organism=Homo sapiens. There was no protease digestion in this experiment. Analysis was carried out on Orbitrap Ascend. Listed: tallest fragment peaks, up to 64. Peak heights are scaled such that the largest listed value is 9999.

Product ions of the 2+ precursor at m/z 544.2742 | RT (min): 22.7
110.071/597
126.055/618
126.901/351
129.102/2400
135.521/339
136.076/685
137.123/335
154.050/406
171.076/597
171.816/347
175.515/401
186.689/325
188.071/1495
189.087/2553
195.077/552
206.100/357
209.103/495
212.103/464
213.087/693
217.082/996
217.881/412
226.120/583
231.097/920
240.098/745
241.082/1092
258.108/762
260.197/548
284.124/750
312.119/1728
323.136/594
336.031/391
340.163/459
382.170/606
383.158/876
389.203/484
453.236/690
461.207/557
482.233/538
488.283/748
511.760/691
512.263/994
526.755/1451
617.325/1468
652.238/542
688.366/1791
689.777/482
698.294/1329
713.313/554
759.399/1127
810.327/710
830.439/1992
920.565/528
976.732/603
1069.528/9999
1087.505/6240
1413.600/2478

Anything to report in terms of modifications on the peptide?
No.

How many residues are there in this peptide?
Its length is 10 residues.

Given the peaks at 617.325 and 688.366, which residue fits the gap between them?
Gap: 71.041 | Match: alanine (A) | Residue mass: 71.037

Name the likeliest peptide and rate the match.
QEAAAENNKL [firm, 99%]

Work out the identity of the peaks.
ion	m/z
b(2)-H2O	240.098
b(2)-NH3	241.082
b(2)	258.108
y(2)	260.197
b(3)-NH3	312.119
b(4)-H2O	382.170
b(4)-NH3	383.158
y(4)	488.283
y(5)	617.325
y(6)	688.366
y(7)	759.399
y(8)	830.439